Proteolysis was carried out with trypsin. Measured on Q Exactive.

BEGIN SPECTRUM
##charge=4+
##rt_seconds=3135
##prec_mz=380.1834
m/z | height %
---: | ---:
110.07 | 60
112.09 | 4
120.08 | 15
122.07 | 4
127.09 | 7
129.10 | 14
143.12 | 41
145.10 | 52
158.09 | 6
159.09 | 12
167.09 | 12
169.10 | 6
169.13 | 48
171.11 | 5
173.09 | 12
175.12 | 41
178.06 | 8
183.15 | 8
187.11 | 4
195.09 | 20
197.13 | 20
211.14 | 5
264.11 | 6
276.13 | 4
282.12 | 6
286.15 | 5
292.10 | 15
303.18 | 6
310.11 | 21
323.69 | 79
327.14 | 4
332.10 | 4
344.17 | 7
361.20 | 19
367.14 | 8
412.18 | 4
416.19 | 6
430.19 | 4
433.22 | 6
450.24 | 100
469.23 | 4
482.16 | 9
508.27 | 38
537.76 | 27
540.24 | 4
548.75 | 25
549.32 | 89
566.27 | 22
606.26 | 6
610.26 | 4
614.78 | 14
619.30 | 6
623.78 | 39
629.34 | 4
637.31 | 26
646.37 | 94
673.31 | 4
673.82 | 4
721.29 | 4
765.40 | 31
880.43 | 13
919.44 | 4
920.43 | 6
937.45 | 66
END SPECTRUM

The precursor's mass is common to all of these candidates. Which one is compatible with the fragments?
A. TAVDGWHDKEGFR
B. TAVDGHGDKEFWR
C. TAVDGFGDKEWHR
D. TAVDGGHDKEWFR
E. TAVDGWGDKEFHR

Choice B (TAVDGHGDKEFWR). Match counts for b and y ions: 7 for A, 14 for B, 7 for C, 11 for D and 7 for E.

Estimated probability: 0.99
Peak labels:
* 110.07 = imm. H
* 112.09 = imm. R-NH3
* 120.08 = imm. F
* 143.12 = int(AV-CO)
* 145.10 = a2
* 158.09 = y1-NH3
* 159.09 = imm. W
* 167.09 = int(GH-CO)
* 171.11 = int(AV)
* 173.09 = b2
* 175.12 = y1
* 195.09 = int(GH)
* 310.11 = int(DGH)
* 344.17 = y2-NH3
* 361.20 = y2
* 367.14 = int(DGHG)
* 416.19 = y10^3
* 430.19 = int(GDKE)
* 469.23 = y7^2
* 508.27 = y3
* 537.76 = y8^2
* 566.27 = y9^2
* 614.78 = y10-H2O^2
* 619.30 = y4-H2O
* 623.78 = y10^2
* 637.31 = y4
* 673.31 = y11^2
* 673.82 = y11^2 isotope
* 765.40 = y5
* 880.43 = y6
* 919.44 = y7-H2O
* 920.43 = y7-NH3
* 937.45 = y7